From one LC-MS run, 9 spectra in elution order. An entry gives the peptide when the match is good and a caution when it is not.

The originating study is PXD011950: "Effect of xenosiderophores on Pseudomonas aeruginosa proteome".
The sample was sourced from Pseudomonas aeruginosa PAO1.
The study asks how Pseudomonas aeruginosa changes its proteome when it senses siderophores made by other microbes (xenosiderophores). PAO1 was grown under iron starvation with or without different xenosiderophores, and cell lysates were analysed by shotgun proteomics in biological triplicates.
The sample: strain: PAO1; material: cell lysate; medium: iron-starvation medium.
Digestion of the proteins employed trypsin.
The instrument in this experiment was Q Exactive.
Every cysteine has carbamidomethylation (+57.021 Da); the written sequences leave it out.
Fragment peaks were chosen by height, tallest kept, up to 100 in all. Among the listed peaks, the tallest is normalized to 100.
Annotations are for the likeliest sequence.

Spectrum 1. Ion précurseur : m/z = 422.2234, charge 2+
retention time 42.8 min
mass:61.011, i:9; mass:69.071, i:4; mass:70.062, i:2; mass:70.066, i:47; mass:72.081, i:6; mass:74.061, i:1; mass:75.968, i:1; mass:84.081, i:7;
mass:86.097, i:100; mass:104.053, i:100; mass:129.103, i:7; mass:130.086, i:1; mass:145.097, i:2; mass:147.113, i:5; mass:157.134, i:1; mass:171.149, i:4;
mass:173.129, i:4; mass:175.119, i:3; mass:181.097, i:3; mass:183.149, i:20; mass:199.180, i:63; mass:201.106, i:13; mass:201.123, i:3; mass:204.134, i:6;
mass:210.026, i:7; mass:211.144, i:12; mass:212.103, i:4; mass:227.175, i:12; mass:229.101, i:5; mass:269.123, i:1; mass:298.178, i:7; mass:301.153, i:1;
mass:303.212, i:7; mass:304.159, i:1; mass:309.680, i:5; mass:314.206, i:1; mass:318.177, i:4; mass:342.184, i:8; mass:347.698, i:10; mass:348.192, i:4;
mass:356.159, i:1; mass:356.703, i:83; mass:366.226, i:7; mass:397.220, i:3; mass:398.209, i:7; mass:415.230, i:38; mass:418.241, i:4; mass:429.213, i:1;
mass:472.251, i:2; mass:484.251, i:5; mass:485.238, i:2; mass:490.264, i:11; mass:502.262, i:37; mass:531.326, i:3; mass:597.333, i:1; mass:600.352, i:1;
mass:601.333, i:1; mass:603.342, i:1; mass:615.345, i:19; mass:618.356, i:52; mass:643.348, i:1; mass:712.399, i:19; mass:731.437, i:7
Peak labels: 147.113: y1, 204.134: y2, 318.177: y3, 415.230: y4, 502.262: y5, 615.345: y6, 712.399: y7, 356.703: y7(2+), 229.101: b2, 342.184: b3, 429.213: b4, 129.103: y1-H2O, 130.086: y1-NH3, 301.153: y3-NH3, 397.220: y4-H2O, 484.251: y5-H2O, 485.238: y5-NH3, 597.333: y6-H2O, 347.698: y7-H2O(2+), 348.192: y7-NH3(2+), 201.106: a2, 173.129: LS-CO internal, 183.149: PL-CO internal, 201.123: LS internal, 211.144: PL internal, 212.103: PN internal, 269.123: PNG internal, 298.178: PLS internal, 356.159: SPNG internal, 70.066: imm. P, 84.081: imm. K-NH3, 86.097: imm. L/I, 104.053: imm. M
Best hit: MPLSPNGK 99%
Modifications: none | Formula: C36H62N10O11S | Monoisotopic mass: 842.4320 Da | Intensity explained: 71% | Cleavages seen: 7 of 7 | Order taken from the database: none

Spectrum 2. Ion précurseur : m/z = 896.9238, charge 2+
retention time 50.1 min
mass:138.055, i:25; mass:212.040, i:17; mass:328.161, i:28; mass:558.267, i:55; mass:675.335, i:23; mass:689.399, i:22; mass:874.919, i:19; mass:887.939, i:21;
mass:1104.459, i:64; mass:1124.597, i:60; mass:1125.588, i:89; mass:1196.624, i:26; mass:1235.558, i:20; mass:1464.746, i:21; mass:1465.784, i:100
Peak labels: 689.399: y6, 558.267: b6, 1104.459: b12
Best hit: GATRGDGSTGEDITSNVR 60%

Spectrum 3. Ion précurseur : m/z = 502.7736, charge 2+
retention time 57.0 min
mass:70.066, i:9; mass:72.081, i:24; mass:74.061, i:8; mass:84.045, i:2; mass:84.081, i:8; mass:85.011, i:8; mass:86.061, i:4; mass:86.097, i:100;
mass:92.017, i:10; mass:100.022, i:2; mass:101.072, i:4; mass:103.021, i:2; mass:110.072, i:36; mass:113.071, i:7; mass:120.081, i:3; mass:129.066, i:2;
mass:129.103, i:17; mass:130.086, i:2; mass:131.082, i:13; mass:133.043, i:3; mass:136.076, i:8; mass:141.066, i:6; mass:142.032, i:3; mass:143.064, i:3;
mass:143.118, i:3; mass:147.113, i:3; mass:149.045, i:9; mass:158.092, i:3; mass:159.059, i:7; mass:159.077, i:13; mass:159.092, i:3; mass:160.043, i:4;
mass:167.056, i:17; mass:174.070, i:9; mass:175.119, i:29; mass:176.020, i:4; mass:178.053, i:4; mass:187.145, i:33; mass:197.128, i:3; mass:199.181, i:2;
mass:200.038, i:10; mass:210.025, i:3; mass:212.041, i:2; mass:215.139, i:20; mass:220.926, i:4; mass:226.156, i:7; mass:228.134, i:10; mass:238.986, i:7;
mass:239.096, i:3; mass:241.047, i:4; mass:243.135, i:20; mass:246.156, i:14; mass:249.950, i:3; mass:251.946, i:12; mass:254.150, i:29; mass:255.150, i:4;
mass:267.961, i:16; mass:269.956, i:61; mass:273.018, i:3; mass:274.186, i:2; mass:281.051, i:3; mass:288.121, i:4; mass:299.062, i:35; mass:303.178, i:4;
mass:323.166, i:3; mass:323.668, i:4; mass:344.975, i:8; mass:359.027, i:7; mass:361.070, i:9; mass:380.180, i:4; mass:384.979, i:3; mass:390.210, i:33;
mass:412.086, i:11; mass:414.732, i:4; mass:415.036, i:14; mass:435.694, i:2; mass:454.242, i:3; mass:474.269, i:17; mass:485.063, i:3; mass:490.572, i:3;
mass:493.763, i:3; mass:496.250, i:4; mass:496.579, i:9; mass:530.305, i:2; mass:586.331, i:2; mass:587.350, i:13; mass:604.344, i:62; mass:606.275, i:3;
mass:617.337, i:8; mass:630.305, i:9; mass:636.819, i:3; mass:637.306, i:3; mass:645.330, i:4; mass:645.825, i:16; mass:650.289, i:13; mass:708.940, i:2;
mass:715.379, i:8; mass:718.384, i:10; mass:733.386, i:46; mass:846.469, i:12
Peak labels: 175.119: y1, 303.178: y2, 390.210: y3, 604.344: y5, 733.386: y6, 846.469: y7, 159.077: b2, 158.092: y1-NH3, 586.331: y5-H2O, 715.379: y6-H2O, 414.732: y7-H2O(2+), 141.066: b2-H2O, 254.150: b3-H2O, 131.082: a2, 493.763: parent-H2O(2+), 74.061: imm. T, 84.045: imm. E-H2O, 86.097: imm. L/I, 101.072: imm. Q
Best hit: GTLETLSQR 99%
Modifications: none | Formula: C41H73N13O16 | Monoisotopic mass: 1003.5298 Da | Intensity explained: 36% | Cleavages seen: 6 of 8 | Order taken from the database: G1-T2, T5-L6

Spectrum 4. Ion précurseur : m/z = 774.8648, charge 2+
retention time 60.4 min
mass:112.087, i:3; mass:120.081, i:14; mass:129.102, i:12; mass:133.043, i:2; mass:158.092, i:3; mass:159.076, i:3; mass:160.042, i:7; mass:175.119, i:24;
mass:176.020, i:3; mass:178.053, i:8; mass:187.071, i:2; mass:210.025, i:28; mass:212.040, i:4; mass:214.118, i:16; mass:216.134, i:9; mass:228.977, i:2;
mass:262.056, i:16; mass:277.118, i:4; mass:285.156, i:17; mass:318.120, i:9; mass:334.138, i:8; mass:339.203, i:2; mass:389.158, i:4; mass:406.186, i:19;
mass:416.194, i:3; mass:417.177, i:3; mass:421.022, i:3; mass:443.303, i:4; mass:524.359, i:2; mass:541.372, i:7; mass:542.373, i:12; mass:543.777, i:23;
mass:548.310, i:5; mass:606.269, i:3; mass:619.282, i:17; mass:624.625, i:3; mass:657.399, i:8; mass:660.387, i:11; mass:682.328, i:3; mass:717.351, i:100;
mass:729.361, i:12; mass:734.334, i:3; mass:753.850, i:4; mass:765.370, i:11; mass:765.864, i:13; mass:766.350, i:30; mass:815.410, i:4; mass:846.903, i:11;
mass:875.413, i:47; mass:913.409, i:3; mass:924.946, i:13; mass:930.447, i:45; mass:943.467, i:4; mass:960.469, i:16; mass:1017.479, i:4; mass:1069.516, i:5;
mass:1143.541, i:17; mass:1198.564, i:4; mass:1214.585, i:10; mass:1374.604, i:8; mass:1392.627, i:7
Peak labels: 175.119: y1, 406.186: y3, 606.269: y5, 734.334: y6, 930.447: y8, 543.777: y9(2+), 717.351: y12(2+), 187.071: b2, 334.138: b3, 619.282: b5, 815.410: b7, 943.467: b8, 1143.541: b10, 1214.585: b11, 1374.604: b12, 158.092: y1-NH3, 318.120: y2-NH3, 389.158: y3-NH3, 913.409: y8-NH3, 1069.516: y9-NH3, 1198.564: y10-NH3, 159.076: a2, 765.864: parent-H2O(2+), 766.350: parent-NH3(2+), 277.118: FE internal, 112.087: imm. R-NH3, 120.081: imm. F, 133.043: imm. C(cam)
Best hit: DAFERPVQAEACR 99%
Modifications: only the fixed ones | Formula: C64H101N21O22S | Monoisotopic mass: 1547.7151 Da | Intensity explained: 55% | Cleavages seen: 10 of 12 | Order taken from the database: P6-V7, A9-E10

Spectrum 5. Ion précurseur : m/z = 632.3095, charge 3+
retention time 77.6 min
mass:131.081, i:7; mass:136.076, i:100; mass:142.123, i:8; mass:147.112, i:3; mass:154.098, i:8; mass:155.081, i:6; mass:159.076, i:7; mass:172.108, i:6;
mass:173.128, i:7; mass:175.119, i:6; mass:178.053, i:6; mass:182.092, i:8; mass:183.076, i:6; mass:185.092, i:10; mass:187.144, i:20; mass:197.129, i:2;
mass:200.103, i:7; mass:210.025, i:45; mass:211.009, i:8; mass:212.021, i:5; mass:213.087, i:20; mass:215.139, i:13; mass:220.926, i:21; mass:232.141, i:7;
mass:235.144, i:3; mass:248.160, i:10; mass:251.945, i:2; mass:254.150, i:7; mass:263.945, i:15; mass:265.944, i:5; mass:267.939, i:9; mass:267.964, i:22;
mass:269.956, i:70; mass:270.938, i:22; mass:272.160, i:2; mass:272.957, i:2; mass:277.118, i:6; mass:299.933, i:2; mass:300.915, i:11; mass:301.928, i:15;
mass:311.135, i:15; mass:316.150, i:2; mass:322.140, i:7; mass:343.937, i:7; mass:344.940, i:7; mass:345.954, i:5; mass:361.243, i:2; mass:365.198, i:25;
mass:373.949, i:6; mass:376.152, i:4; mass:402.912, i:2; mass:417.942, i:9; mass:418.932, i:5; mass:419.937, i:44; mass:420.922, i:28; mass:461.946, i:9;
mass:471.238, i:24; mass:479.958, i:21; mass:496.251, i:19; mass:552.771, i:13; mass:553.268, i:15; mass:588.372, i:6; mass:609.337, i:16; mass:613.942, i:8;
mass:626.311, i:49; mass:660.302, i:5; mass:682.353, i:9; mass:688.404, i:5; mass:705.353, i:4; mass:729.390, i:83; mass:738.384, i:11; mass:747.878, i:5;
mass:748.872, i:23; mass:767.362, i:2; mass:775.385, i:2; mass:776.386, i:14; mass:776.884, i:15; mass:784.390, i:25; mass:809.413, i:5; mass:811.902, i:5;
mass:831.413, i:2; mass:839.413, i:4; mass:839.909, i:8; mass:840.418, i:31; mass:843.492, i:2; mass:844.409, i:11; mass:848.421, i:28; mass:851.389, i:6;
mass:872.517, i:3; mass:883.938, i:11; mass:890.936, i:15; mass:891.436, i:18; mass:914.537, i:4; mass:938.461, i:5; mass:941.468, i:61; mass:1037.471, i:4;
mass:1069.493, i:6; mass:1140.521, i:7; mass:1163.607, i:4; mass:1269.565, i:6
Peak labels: 175.119: y1, 496.251: y4, 609.337: y5, 738.384: y6, 809.413: y7, 938.461: y8, 1140.521: y10, 705.353: y12(2+), 748.872: y13(2+), 784.390: y14(2+), 848.421: y15(2+), 883.938: y16(2+), 200.103: b2, 775.385: y14-H2O(2+), 839.413: y15-H2O(2+), 839.909: y15-NH3(2+), 182.092: b2-H2O, 183.076: b2-NH3, 311.135: b3-NH3, 1069.493: b10-NH3, 1269.565: b12-NH3, 172.108: a2, 626.311: parent-H2O(3+), 254.150: ASL-H2O internal, 272.160: ASL internal, 322.140: GYT internal, 136.076: imm. Y
Best hit: QAQASLRSDEAELGYTR 90%
Modifications: none | Formula: C78H127N25O30 | Monoisotopic mass: 1893.9181 Da | Intensity explained: 29% | Cleavages seen: 12 of 16 | Order taken from the database: L6-R7, S8-D9, G14-T16

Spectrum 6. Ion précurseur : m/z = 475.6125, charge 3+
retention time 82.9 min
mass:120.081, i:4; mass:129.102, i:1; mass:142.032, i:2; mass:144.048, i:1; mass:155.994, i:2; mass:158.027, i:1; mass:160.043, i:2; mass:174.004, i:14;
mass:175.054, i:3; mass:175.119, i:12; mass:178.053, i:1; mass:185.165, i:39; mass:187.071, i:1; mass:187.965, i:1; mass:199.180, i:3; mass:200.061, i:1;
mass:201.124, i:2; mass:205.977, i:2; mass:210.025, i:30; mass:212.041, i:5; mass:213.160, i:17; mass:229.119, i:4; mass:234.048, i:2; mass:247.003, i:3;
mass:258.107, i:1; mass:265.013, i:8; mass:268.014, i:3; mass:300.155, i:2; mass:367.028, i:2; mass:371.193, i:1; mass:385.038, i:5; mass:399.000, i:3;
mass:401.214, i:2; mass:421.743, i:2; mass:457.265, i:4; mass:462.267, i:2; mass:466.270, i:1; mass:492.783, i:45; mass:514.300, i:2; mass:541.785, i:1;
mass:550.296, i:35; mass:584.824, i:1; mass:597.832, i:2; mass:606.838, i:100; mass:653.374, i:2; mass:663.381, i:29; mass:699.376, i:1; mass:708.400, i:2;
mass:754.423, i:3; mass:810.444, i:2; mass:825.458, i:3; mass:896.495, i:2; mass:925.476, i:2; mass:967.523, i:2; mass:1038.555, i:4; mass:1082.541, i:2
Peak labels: 175.119: y1, 401.214: y3, 514.300: y4, 421.743: y7(2+), 457.265: y8(2+), 492.783: y9(2+), 550.296: y10(2+), 606.838: y11(2+), 663.381: y12(2+), 213.160: b2, 653.374: y5-NH3, 754.423: y6-NH3, 825.458: y7-NH3, 896.495: y8-NH3, 967.523: y9-NH3, 541.785: y10-NH3(2+), 597.832: y11-H2O(2+), 185.165: a2, 187.071: DA internal, 201.124: LD-CO internal, 229.119: LD internal, 258.107: DAA internal, 300.155: LDA internal, 371.193: LDAA internal
Best hit: VLLDAAATRLPER 99%
Modifications: none | Formula: C62H109N19O19 | Monoisotopic mass: 1423.8147 Da | Intensity explained: 73% | Cleavages seen: 9 of 12 | Order taken from the database: A7-R9, P11-E12

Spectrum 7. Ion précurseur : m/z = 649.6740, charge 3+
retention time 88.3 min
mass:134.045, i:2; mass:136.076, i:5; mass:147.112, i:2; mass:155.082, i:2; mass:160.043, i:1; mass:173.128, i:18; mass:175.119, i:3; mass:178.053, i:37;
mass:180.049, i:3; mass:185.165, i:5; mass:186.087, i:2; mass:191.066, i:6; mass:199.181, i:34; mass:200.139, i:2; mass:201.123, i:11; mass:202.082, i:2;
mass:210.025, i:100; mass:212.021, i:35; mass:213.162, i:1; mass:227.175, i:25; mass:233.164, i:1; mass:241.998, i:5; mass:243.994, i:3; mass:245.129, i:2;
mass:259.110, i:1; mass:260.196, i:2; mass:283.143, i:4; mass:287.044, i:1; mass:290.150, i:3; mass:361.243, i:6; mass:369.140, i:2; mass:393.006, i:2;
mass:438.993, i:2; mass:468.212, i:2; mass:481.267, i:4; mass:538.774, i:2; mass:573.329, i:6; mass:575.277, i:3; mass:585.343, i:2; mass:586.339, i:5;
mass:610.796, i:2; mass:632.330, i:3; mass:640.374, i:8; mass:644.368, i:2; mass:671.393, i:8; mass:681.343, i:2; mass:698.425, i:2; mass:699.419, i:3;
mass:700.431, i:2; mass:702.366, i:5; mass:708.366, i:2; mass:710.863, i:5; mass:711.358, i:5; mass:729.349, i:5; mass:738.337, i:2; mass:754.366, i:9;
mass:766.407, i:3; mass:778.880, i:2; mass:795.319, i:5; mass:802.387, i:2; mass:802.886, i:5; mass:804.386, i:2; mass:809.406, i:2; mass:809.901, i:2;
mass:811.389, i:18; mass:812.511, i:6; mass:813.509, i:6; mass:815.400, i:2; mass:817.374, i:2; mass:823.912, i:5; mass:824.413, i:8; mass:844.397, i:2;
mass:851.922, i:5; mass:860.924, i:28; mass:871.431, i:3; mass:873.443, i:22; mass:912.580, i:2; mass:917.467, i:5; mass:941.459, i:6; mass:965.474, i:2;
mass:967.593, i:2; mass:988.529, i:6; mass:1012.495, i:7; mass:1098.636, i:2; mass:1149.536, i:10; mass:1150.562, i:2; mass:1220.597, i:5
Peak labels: 147.112: y1, 260.196: y2, 361.243: y3, 573.329: y5, 644.368: y6, 804.386: y7, 941.459: y8, 1012.495: y9, 1149.536: y10, 575.277: y10(2+), 1220.597: y11, 610.796: y11(2+), 710.863: y13(2+), 754.366: y14(2+), 811.389: y15(2+), 860.924: y16(2+), 917.467: y17(2+), 227.175: b2, 802.387: y15-H2O(2+), 802.886: y15-NH3(2+), 851.922: y16-H2O(2+), 199.181: a2, 711.358: y13(2+) iso1
Best hit: LLVNSSLAHAHCAPDTLK 99%
Modifications: only the fixed ones | Formula: C84H139N25O26S | Monoisotopic mass: 1946.0044 Da | Intensity explained: 33% | Cleavages seen: 15 of 17 | Order taken from the database: S6-L7, P14-D15

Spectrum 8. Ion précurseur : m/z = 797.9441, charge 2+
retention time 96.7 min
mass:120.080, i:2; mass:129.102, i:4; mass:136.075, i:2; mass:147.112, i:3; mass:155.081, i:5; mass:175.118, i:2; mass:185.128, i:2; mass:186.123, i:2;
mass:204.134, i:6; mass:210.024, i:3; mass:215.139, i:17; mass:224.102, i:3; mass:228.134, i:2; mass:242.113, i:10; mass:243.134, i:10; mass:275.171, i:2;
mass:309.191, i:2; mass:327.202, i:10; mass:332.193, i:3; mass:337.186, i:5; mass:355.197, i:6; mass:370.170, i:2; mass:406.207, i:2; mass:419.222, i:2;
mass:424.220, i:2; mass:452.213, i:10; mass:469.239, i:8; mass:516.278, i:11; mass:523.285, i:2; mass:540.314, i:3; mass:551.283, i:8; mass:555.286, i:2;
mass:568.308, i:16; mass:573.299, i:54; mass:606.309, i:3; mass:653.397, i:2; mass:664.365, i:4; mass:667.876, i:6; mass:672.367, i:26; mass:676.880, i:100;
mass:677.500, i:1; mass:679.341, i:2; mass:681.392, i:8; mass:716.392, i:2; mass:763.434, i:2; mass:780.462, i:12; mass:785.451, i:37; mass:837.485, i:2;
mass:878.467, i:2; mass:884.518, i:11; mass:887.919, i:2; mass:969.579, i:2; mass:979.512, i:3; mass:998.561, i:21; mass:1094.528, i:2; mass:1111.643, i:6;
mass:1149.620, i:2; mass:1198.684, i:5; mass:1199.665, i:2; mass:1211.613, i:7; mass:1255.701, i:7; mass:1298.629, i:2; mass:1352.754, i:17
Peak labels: 147.112: y1, 204.134: y2, 275.171: y3, 332.193: y4, 419.222: y5, 516.278: y6, 573.299: y7, 672.367: y8, 785.451: y9, 884.518: y10, 998.561: y11, 1111.643: y12, 1198.684: y13, 1255.701: y14, 1352.754: y15, 676.880: y15(2+), 243.134: b2, 129.102: y1-H2O, 186.123: y2-H2O, 555.286: y7-H2O, 667.876: y15-H2O(2+), 215.139: a2, 155.081: PG internal, 224.102: PGS-H2O internal, 228.134: LN internal, 242.113: PGS internal, 327.202: LNV internal, 355.197: PGSL internal, 370.170: PSGAG internal, 469.239: PGSLN internal, 568.308: PGSLNV internal
Best hit: LEPGSLNVLVGPSGAGK 99%
Modifications: none | Formula: C70H119N19O23 | Monoisotopic mass: 1593.8726 Da | Intensity explained: 79% | Cleavages seen: 15 of 16 | Order taken from the database: L1-E2

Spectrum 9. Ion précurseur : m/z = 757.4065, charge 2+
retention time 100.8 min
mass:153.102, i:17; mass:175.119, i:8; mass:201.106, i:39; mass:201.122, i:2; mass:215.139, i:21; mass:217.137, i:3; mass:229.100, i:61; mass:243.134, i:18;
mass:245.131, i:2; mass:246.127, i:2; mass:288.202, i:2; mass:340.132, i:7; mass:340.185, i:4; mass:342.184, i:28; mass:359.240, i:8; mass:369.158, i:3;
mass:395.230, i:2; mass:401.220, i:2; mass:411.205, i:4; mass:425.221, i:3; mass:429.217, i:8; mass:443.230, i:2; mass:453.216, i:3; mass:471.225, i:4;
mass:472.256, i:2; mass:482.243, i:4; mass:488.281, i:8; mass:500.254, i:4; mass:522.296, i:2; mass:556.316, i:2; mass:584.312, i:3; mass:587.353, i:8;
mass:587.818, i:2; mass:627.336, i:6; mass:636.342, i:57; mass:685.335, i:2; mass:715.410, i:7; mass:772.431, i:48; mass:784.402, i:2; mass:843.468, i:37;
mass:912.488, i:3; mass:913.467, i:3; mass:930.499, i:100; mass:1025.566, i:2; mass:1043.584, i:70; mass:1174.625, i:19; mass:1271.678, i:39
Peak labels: 175.119: y1, 288.202: y2, 359.240: y3, 488.281: y4, 587.353: y5, 715.410: y6, 772.431: y7, 843.468: y8, 930.499: y9, 1043.584: y10, 522.296: y10(2+), 1174.625: y11, 587.818: y11(2+), 1271.678: y12, 636.342: y12(2+), 243.134: b2, 340.185: b3, 471.225: b4, 584.312: b5, 912.488: y9-H2O, 913.467: y9-NH3, 1025.566: y10-H2O, 627.336: y12-H2O(2+), 453.216: b4-H2O, 215.139: a2, 443.230: a4, 556.316: a5, 201.106: PM-CO internal, 201.122: LS internal, 217.137: ML-CO internal, 229.100: PM internal, 245.131: ML internal, 342.184: PML internal, 429.217: PMLS internal, 500.254: PMLSA internal
Best hit: IEPMLSAGQVEALR 99%
Modifications: none | Formula: C65H112N18O21S | Monoisotopic mass: 1512.7970 Da | Intensity explained: 93% | Cleavages seen: 12 of 13 | Order taken from the database: I1-E2